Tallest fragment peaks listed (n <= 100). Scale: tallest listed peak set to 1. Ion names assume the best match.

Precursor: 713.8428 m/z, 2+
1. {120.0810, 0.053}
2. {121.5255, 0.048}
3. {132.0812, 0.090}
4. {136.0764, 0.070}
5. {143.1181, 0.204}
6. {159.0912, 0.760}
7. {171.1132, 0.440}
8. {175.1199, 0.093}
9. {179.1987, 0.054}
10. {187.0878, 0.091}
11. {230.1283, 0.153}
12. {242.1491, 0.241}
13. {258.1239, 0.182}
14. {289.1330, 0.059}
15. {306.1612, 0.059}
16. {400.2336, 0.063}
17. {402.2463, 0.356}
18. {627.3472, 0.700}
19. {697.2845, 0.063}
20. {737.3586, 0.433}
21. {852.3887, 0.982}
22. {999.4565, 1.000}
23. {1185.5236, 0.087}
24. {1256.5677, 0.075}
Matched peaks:
- 175.1199: y1
- 402.2463: y4
- 737.3586: y7
- 852.3887: y8
- 999.4565: y9
- 1185.5236: y10
- 1256.5677: y11
- 171.1132: b2
- 242.1491: b3
- 143.1181: a2
- 230.1283: internal AW-CO
- 258.1239: internal AW
- 120.0810: Imm-F
- 136.0764: Imm-Y
- 159.0912: Imm-W
Top hit: VAAWFN(+0.98)GYDAGVR (99%)
Elemental formula: C66H91N17O19
Calculated mass: 1425.6677 Da
Matched intensity: 81%
Protein match: Sulfatase (BruAb2_1121, Q576E2)
Observed mass: 1425.671 Da
Residues the ladder does not order: V1-A2, G7-D9, A10-V12

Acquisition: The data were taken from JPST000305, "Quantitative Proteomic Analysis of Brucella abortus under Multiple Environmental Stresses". The sample was sourced from Brucella abortus. Recorded for this sample: strain: 104-M; material: cells. Digestion enzyme: trypsin. The mass spectrometer used for acquisition was Q Exactive.